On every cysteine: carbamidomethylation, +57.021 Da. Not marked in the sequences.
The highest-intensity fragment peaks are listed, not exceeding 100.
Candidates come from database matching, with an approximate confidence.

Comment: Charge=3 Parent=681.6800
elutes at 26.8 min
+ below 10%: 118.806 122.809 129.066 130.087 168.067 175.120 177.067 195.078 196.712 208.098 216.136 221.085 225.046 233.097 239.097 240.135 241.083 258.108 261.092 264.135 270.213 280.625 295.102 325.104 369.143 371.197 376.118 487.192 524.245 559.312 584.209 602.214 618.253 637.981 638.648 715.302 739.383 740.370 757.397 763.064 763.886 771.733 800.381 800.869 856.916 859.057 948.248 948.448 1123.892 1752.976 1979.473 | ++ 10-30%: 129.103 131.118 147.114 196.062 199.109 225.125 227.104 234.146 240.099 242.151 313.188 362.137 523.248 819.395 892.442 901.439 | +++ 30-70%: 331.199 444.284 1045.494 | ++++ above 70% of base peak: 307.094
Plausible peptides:
- LQEQQ[+0.9840]KKNPEMEDLPSK | 40%
- LQEQ[+0.9840]QKKNPEMEDLPSK | 30%
- LQEQQKKN[+0.9840]PEMEDLPSK | 15%
These differ only in where the modification sits.
Protein match: Nuclear valosin-containing protein-like (NVL, O15381) | Taxon: Homo sapiens | Observed mass: 2042.018 Da
Marked peaks under the best match: 129.103 y1-18 | 130.087 y1-17 | 147.114 y1 | 199.109 int. PE-28 | 216.136 y2-18 | 225.125 b2-17 | 227.104 int. PE | 233.097 int. EM-28 | 234.146 y2 | 240.099 int. QE-18 | 242.151 b2 | 258.108 int. QE | 261.092 int. EM | 313.188 y3-18 | 331.199 y3 | 371.197 b3 | 376.118 int. MED | 444.284 y4 | 487.192 int. PEME | 523.248 y9^2 | 559.312 y5 | 602.214 int. PEMED | 715.302 int. PEMEDL | 763.886 y13-18^2 | 800.381 b13^2 | 819.395 y7 | 856.916 b14^2 | 892.442 y15-18^2 | 901.439 y15^2 | 948.448 y8 | 1045.494 y9

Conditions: Taxonomy: Homo sapiens. Digested with trypsin. Spectra were acquired by HCD fragmentation.